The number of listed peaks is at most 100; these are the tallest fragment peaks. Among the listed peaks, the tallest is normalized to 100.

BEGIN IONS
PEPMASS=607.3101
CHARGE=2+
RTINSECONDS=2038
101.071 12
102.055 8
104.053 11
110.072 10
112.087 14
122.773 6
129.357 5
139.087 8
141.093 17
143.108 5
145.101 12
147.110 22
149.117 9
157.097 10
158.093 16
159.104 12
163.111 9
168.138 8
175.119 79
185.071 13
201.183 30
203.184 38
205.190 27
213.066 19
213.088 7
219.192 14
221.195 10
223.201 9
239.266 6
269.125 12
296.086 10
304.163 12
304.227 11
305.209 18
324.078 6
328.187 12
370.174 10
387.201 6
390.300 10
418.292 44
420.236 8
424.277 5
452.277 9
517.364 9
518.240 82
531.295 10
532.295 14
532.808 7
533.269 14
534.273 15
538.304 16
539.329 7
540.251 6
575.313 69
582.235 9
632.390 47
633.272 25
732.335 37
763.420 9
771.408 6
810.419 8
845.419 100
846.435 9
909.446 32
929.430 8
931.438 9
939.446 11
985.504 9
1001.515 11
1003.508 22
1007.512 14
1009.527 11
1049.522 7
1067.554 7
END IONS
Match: [iTRAQ8plex]-LVDMM[Oxidation]ER
ID confidence: likely, 75%
Alternatives: [iTRAQ8plex]-LVDM[Oxidation]MER - long shot, 25%
Identified fragments, taking the likeliest candidate:
518.240 y_4-CH4SO+
175.119 y_1+
575.313 prec-CH4SO++
632.390 b_3+
418.292 b_1+
732.335 y_6-CH4SO+
158.093 y_1-NH3+
112.087 imm R-NH3
304.163 y_2+
104.053 imm M
390.300 a_1+
582.235 y_4+
763.420 b_4+
517.364 b_2+
102.055 imm E

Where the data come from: In terms of species, the sample is from Capra hircus. Sample details: strain: Anhui white goat; material: ovary; itraq mix: prepubertal and pubertal ovaries. Protein digestion was performed with trypsin. Acquisition was done on Q Exactive HF.